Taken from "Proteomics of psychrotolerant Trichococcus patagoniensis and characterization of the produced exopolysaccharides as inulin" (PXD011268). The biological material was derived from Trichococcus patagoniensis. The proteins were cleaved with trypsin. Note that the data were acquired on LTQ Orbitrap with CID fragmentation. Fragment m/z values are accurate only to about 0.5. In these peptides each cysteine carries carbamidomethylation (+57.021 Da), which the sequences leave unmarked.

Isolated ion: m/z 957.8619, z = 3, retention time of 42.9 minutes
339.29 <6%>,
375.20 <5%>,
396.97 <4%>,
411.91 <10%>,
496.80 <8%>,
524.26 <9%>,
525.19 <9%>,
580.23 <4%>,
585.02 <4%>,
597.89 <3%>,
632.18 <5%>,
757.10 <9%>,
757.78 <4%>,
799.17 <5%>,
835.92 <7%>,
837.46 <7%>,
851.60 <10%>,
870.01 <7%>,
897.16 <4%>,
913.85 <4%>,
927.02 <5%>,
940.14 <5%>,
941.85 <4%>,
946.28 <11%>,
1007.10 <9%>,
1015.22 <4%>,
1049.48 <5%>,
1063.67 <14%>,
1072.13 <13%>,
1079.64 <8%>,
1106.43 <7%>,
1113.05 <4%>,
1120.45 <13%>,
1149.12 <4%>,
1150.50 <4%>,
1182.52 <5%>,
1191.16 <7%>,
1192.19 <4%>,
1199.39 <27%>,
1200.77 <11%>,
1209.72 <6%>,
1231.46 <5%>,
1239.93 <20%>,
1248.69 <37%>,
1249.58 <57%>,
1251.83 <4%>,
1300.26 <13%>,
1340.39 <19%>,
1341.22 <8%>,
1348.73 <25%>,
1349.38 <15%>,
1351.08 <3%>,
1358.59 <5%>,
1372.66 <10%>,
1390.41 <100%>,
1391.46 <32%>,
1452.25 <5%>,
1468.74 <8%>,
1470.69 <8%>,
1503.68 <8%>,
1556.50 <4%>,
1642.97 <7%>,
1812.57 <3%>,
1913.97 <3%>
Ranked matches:
1. ASQTQKIPYQLVIGDQELLNGTVTVR	high
Elemental formula: C126H211N35O41; Monoisotopic mass: 2870.5502 Da; Share of listed intensity explained: 28%; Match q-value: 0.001; Taxon: Trichococcus patagoniensis
Peak identities: {"375.20": "y3", "632.18": "y6", "757.78": "y14^2", "837.46": "b8-NH3", "1007.10": "b18^2", "1063.67": "b19^2", "1120.45": "b20^2", "1149.12": "b21^2", "1199.39": "b22^2", "1249.58": "b23^2", "1340.39": "b25-H2O^2", "1349.38": "b25^2", "1470.69": "b13", "1642.97": "b15"}